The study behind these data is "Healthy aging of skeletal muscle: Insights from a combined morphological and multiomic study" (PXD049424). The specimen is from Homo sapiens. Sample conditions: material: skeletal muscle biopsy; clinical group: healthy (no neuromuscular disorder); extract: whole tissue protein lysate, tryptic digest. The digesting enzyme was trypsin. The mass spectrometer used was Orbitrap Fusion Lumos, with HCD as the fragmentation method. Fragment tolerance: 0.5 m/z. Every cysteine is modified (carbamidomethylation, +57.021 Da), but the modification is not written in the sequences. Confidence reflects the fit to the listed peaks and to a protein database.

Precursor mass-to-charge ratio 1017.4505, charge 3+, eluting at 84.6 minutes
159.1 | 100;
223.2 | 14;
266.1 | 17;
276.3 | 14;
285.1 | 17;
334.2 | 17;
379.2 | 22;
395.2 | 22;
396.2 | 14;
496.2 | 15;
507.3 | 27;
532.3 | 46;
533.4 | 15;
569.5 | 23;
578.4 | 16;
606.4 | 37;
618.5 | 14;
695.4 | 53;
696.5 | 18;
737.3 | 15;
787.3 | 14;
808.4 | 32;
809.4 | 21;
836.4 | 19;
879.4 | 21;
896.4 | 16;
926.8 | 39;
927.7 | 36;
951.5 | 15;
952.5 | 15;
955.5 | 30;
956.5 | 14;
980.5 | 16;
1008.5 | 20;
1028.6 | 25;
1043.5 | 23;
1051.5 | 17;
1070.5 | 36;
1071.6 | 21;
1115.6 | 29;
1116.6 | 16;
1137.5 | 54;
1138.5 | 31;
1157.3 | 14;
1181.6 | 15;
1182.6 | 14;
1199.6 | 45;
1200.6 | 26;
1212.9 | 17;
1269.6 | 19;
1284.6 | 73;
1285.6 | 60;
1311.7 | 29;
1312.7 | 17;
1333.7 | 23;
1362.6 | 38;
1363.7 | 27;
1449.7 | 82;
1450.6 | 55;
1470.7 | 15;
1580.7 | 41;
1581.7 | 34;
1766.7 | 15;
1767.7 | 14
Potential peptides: {"LQHQVTEDGEFWMSYEDFIYHFTK": 0.90}
Species: Homo sapiens
Residues whose order the peaks leave open: L1-H3, T6-E7, F22-K24
Interpreted peaks:
159.1 | 100 imm(W);
223.2 | 14 n/a;
266.1 | 17 n/a;
276.3 | 14 n/a;
285.1 | 17 n/a;
334.2 | 17 n/a;
379.2 | 22 b_3;
395.2 | 22 y_3;
396.2 | 14 n/a;
496.2 | 15 n/a;
507.3 | 27 b_4;
532.3 | 46 y_4;
533.4 | 15 y_4 13C;
569.5 | 23 b_10^2+;
578.4 | 16 a_5;
606.4 | 37 b_5;
618.5 | 14 n/a;
695.4 | 53 y_5;
696.5 | 18 y_5 13C;
737.3 | 15 n/a;
787.3 | 14 n/a;
808.4 | 32 y_6;
809.4 | 21 y_6 13C;
836.4 | 19 b_7;
879.4 | 21 n/a;
896.4 | 16 n/a;
926.8 | 39 b_15^2+;
927.7 | 36 n/a;
951.5 | 15 b_8;
952.5 | 15 n/a;
955.5 | 30 y_7;
956.5 | 14 y_7 13C;
980.5 | 16 a_9;
1008.5 | 20 b_9;
1028.6 | 25 n/a;
1043.5 | 23 n/a;
1051.5 | 17 n/a;
1070.5 | 36 y_8;
1071.6 | 21 y_8 13C;
1115.6 | 29 n/a;
1116.6 | 16 n/a;
1137.5 | 54 b_10;
1138.5 | 31 b_10 13C;
1157.3 | 14 n/a;
1181.6 | 15 y_9-H2O;
1182.6 | 14 n/a;
1199.6 | 45 y_9;
1200.6 | 26 y_9 13C;
1212.9 | 17 n/a;
1269.6 | 19 n/a;
1284.6 | 73 b_11;
1285.6 | 60 b_11 13C;
1311.7 | 29 n/a;
1312.7 | 17 n/a;
1333.7 | 23 n/a;
1362.6 | 38 y_10;
1363.7 | 27 y_10 13C;
1449.7 | 82 y_11;
1450.6 | 55 y_11 13C;
1470.7 | 15 b_12;
1580.7 | 41 y_12;
1581.7 | 34 y_12 13C;
1766.7 | 15 y_13;
1767.7 | 14 y_13 13C